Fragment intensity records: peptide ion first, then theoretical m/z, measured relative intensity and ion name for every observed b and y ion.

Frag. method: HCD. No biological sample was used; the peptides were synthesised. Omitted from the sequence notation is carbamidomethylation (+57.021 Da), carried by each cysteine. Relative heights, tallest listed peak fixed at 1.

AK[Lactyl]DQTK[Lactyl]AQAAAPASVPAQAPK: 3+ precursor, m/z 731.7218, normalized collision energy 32
147.113: 0.33 "y1", 244.166: 0.12 "y2", 272.160: 0.25 "b2", 306.179: 0.07 "y6++",
315.203: 0.07 "y3", 408.709: 0.22 "b6++", 443.261: 0.04 "y4", 444.227: 0.32 "b7++",
483.274: 0.39 "y10++", 508.256: 0.28 "b8++", 514.298: 0.03 "y5", 515.246: 0.07 "b4",
518.793: 0.06 "y11++", 543.775: 0.69 "b9++", 579.293: 0.10 "b10++", 611.351: 0.78 "y6",
614.812: 0.02 "b11++", 616.294: 0.12 "b5", 689.378: 0.02 "y15++", 710.420: 0.09 "y7",
797.452: 0.23 "y8", 816.410: 0.22 "b6", 868.489: 0.14 "y9", 887.447: 0.16 "b7",
965.541: 1.00 "y10", 975.500: 0.01 "b19++", 1015.505: 0.05 "b8", 1036.579: 0.19 "y11",
1086.543: 0.05 "b9", 1107.616: 0.06 "y12", 1157.580: 0.05 "b10", 1178.653: 0.01 "y13",
1228.617: 0.03 "b11", 1306.711: 0.01 "y14"

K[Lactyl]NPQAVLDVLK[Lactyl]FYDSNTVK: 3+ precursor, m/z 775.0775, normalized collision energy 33
147.113: 0.28 "y1", 246.181: 0.07 "y2", 306.161: 0.04 "b5++", 315.166: 0.36 "b2",
347.229: 0.17 "y3", 355.695: 0.05 "b6++", 461.272: 0.11 "y4", 540.278: 0.05 "b4",
548.304: 0.31 "y5", 587.293: 0.05 "y9++", 611.315: 0.32 "b5", 663.331: 0.31 "y6",
693.369: 0.10 "y11++", 710.383: 0.43 "b6", 807.425: 0.04 "y13++", 823.467: 0.11 "b7",
826.394: 0.63 "y7", 938.494: 0.44 "b8", 973.463: 1.00 "y8", 1037.563: 0.28 "b9",
1150.647: 0.18 "b10", 1173.579: 0.45 "y9", 1286.663: 0.19 "y10"

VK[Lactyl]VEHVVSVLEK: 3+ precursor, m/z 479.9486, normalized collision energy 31
147.113: 0.67 "y1", 244.658: 0.01 "y4++", 276.155: 0.38 "y2", 300.192: 0.60 "b2",
333.184: 0.69 "b5++", 337.708: 0.01 "y6++", 382.719: 0.25 "b6++", 387.242: 0.03 "y7++",
389.239: 0.34 "y3", 399.260: 0.21 "b3", 432.253: 0.04 "b7++", 455.771: 0.59 "y8++",
475.769: 0.11 "b8++", 488.308: 0.10 "y4", 520.293: 0.16 "y9++", 525.303: 0.03 "b9++",
528.303: 0.24 "b4", 569.827: 0.52 "y10++", 575.340: 0.54 "y5", 665.362: 0.73 "b5",
669.885: 1.00 "y11++", 674.408: 0.88 "y6", 764.430: 0.21 "b6", 773.477: 0.38 "y7",
863.499: 0.11 "b7", 910.536: 0.16 "y8", 950.531: 0.13 "b8", 1039.578: 0.09 "y9",
1049.599: 0.03 "b9", 1138.647: 0.01 "y10", 1162.683: 0.02 "b10"

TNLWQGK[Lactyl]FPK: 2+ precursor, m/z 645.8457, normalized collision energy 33
147.113: 0.09 "y1", 216.098: 1.00 "b2", 244.166: 0.38 "y2", 329.182: 0.27 "b3",
391.234: 0.21 "y3", 481.758: 0.01 "y7++", 515.261: 0.08 "b4", 591.350: 0.05 "y4",
643.320: 0.01 "b5", 648.372: 0.38 "y5", 776.430: 0.38 "y6", 962.509: 0.45 "y7",
1075.594: 0.17 "y8", 1189.636: 0.01 "y9"

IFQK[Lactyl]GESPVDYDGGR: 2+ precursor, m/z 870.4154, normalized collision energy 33
175.119: 0.08 "y1", 232.140: 0.02 "y2", 261.160: 0.14 "b2", 289.162: 0.41 "y3",
389.218: 0.14 "b3", 404.189: 0.09 "y4", 439.704: 0.03 "y8++", 480.245: 0.01 "b8++",
483.220: 0.01 "y9++", 567.252: 0.36 "y5", 589.334: 0.07 "b4", 646.356: 0.01 "b5",
676.310: 0.02 "y12++", 682.279: 0.15 "y6", 740.339: 0.01 "y13++", 775.398: 0.02 "b6",
781.348: 0.04 "y7", 783.360: 0.01 "b14++", 813.873: 0.01 "y14++", 862.430: 0.01 "b7",
878.400: 0.56 "y8", 965.432: 0.48 "y9", 1094.475: 0.16 "y10", 1151.496: 1.00 "y11",
1351.612: 0.43 "y12", 1479.671: 0.08 "y13", 1626.739: 0.01 "y14"

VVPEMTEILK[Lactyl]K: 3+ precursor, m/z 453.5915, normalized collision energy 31
147.113: 0.35 "y1", 199.144: 0.46 "b2", 230.660: 0.05 "y3++", 287.202: 0.12 "y4++",
296.197: 0.15 "b3", 347.229: 0.64 "y2", 402.247: 0.02 "y6++", 425.239: 0.09 "b4",
460.313: 1.00 "y3", 467.768: 0.01 "y7++", 532.289: 0.01 "y8++", 556.280: 0.09 "b5",
573.397: 0.47 "y4", 580.815: 0.82 "y9++", 630.349: 0.01 "y10++", 657.328: 0.02 "b6",
702.440: 0.27 "y5", 786.370: 0.08 "b7", 803.487: 0.12 "y6", 899.454: 0.01 "b8",
934.528: 0.33 "y7", 1012.538: 0.01 "b9", 1063.570: 0.12 "y8"

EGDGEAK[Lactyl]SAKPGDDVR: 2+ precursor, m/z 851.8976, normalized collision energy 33
175.119: 0.20 "y1", 187.071: 0.07 "b2", 274.187: 1.00 "y2", 302.098: 0.09 "b3",
359.120: 0.04 "b4", 389.214: 0.18 "y3", 559.199: 0.06 "b6", 561.263: 0.05 "y5",
572.801: 0.05 "y10++", 608.320: 0.08 "y11++", 658.315: 0.95 "y6", 701.352: 0.16 "y13++",
786.410: 0.20 "y7", 857.448: 0.20 "y8", 917.385: 0.03 "b9", 944.480: 0.48 "y9",
1144.596: 0.20 "y10", 1215.633: 0.15 "y11", 1429.608: 0.06 "b14"

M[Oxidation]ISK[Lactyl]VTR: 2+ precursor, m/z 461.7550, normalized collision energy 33
175.119: 0.17 "y1", 261.127: 0.08 "b2", 276.167: 0.16 "y2", 331.695: 0.02 "y5++",
348.159: 0.02 "b3", 375.235: 0.17 "y3", 575.351: 0.18 "y4", 662.383: 1.00 "y5",
775.467: 0.13 "y6"